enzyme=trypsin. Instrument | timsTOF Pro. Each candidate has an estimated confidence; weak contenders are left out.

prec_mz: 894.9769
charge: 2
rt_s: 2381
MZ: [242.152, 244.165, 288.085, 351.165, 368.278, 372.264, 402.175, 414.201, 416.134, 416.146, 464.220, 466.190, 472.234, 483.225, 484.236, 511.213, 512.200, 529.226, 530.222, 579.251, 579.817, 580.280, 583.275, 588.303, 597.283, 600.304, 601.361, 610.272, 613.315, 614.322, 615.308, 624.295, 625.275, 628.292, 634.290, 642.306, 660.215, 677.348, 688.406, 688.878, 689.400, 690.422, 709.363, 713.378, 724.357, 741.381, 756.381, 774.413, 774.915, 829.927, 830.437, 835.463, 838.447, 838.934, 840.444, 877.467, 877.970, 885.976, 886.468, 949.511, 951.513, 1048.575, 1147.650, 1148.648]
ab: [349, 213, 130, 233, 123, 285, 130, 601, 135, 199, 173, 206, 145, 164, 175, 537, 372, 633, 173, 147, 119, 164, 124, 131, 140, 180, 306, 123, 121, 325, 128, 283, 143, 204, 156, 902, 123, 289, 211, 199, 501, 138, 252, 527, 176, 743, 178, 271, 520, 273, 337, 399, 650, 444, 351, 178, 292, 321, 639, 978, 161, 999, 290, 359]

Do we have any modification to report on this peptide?
No reportable modification.

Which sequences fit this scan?
LQGDDLVVNFSQTKPK [confident, 99%]

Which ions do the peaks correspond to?
242.152 b2, 244.165 y2, 288.085 GDD internal, 372.264 y3, 414.201 b4, 511.213 b5-H2O, 512.200 b5-NH3, 529.226 b5, 601.361 y5, 624.295 b6-H2O, 625.275 b6-NH3, 642.306 b6, 688.406 y6, 724.357 b7-NH3, 741.381 b7, 774.413 y14(2+), 829.927 y15-NH3(2+), 835.463 y7, 838.447 y15(2+), 840.444 b8, 885.976 precursor-H2O(2+), 886.468 precursor-NH3(2+), 949.511 y8, 1048.575 y9, 1147.650 y10, 1148.648 y10 iso1